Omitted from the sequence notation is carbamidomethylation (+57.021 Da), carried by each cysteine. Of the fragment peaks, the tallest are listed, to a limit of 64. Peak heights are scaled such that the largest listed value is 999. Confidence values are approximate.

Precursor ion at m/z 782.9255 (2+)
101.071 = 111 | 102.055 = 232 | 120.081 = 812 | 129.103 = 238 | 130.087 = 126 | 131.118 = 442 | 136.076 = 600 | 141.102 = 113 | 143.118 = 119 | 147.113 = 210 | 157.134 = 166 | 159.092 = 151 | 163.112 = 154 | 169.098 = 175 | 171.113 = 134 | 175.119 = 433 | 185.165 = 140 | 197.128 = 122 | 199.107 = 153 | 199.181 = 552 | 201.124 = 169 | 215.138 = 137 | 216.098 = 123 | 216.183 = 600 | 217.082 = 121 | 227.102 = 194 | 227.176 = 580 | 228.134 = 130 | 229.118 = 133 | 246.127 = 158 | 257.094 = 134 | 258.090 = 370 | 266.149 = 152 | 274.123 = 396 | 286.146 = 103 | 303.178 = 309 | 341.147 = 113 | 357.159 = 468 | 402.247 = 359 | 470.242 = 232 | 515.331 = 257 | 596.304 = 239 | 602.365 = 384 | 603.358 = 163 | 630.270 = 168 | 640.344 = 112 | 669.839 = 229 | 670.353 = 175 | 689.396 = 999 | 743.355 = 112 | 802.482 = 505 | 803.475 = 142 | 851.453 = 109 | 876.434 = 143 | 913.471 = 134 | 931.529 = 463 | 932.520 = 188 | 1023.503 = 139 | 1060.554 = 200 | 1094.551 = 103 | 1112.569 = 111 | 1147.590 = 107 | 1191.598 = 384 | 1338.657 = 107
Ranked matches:
#1 LLFPAFNVNDSVTK, very likely, 90%
Calculated monoisotopic mass: 1563.8297 Da
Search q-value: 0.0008
Neutral mass: 1563.836 Da
What each peak is: imm F 120.081, y(1)-H2O 129.103, y(1)-NH3 130.087, y(1) 147.113, a(2) 199.181, b(2) 227.176, y(11)^2 596.304, y(12)^2 669.839, b(6) 689.396, y(8) 876.434, y(9) 1023.503, y(10) 1094.551, y(11) 1191.598, y(12) 1338.657
Apparently also in the isolation window: LCPCVLGLGDNSEELSSLVQR, 3+, precursor 782.72. Ions: y(1) 175.119, b(2) 274.123, y(2) 303.178, y(3) 402.247, y(4) 515.331, y(5) 602.365, b(5) 630.270, b(6) 743.355, y(7) 802.482, y(10) 1147.590

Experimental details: The proteins had been digested by trypsin. Ion dissociation was performed by HCD.